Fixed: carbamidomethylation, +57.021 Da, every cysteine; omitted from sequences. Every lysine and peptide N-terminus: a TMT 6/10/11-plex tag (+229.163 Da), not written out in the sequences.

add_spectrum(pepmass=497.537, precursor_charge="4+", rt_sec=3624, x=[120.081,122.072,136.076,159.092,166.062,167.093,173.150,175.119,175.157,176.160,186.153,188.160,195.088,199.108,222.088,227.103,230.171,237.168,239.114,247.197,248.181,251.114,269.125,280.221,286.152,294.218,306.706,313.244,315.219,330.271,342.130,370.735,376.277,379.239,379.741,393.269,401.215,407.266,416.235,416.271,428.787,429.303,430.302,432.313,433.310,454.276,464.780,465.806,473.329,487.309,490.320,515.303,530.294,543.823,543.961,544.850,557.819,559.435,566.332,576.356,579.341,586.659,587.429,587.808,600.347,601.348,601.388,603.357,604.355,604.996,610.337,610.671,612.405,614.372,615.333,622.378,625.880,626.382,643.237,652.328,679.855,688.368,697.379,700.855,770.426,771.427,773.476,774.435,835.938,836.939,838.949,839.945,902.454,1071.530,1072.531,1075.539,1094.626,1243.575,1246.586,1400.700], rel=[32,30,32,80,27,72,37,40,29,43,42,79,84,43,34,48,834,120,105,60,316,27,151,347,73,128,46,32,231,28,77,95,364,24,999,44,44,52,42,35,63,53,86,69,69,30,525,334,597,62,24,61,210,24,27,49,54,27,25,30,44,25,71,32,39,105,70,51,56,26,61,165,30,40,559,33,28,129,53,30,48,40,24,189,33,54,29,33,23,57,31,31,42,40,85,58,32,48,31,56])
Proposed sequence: KPEDWDERPK - 0.99
Matched intensity: 56% | Cleavages seen: 9 of 9 | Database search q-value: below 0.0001 | From protein: Calnexin (Canx, P35564) | Residues: 284-293 | Taxon: Mus musculus | Observed mass: 1986.119 Da | Order taken from the database: none
Marked peaks:
379.741	y4^2
230.171	cleaved tag
473.329	y2
615.333	b6^2
464.780	b4^2
376.277	y1
315.219	y3^2
530.294	y6^2
700.855	y9^2
294.218	b1^2
237.168	y2^2
370.735	y4-H2O^2
159.092	W immonium
342.130	int. PED
286.152	int. ER
587.429	b1
1400.700	y9
557.819	b5^2
643.237	int. PEDWD
407.266	b3^2
679.855	b7^2
227.103	int. PE
306.706	y3-NH3^2
199.108	int. PE-CO
587.808	y7^2
612.405	y3-NH3
652.328	y8^2
559.435	a1

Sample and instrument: The biological source of the sample is Mus musculus. Sample details: material: spinal cord, Triton X-100 insoluble fraction; extract: 0.5% Triton X-100 insoluble fraction. The proteins underwent trypsin digestion. The instrument was Orbitrap Fusion Lumos.